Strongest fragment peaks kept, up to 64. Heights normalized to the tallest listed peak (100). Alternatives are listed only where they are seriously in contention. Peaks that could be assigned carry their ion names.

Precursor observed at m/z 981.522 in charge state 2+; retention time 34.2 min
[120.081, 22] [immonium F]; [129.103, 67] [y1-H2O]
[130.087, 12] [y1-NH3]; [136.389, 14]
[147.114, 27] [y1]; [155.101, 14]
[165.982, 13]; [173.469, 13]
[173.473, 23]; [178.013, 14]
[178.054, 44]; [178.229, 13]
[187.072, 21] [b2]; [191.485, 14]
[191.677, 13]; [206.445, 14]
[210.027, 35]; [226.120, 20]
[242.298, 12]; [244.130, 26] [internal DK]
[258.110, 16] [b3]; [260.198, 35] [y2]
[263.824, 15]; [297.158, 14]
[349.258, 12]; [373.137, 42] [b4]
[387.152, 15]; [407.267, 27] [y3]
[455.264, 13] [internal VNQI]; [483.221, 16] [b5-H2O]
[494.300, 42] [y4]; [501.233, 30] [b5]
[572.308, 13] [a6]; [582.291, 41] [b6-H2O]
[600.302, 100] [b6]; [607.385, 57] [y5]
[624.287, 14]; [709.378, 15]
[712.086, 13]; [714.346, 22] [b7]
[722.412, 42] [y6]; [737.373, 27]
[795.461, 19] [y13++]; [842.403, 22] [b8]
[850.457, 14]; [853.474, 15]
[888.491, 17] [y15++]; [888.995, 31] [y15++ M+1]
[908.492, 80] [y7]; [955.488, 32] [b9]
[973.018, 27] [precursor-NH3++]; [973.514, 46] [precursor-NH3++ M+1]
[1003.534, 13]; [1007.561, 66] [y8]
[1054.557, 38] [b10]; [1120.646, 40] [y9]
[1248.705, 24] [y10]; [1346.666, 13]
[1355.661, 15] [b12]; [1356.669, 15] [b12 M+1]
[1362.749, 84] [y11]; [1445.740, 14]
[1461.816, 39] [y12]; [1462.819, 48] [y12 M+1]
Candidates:
1) ADADKVNQIVWDLSFLK: 0.99
Mods: none
Chemical formula: C90H140N22O27
Explained intensity: 75%
Backbone bonds with an ion: 15 of 16
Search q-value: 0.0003
Neutral mass: 1961.029 Da
Stretches of unproven order: A1-D2

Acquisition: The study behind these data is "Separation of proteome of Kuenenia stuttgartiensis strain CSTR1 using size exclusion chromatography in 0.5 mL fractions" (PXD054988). Organism(s): Candidatus Kuenenia stuttgartensis. Conditions of this sample: run type: fraction series; strain: CSTR1; material: cell extract; extract: size exclusion fraction F3 (0.5 mL); fraction: F3. For digestion, trypsin was used. Fragmentation: HCD; instrument: Orbitrap Fusion.